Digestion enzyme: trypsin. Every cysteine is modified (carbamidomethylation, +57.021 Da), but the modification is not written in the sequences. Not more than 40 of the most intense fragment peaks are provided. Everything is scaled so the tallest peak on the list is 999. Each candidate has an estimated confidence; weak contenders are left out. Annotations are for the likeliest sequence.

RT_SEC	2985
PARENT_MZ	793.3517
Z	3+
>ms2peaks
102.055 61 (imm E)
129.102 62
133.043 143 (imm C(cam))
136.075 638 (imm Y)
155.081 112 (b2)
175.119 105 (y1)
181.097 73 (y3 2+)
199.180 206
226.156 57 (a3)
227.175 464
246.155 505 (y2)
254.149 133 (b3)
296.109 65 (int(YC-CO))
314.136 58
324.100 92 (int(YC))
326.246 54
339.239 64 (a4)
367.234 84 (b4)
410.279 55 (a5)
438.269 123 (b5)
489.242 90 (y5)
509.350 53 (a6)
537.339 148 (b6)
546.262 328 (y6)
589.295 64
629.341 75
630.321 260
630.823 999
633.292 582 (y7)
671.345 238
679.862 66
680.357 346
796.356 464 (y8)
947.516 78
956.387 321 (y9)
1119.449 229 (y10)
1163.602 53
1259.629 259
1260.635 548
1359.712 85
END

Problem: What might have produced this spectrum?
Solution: GPVLAVTM[Oxidation]GSNSEYCYSGGADAR
Probability: 99%
Not ruled out: n/a

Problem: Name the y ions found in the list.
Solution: y1, y2, y3, y5, y6, y7, y8, y9 and y10.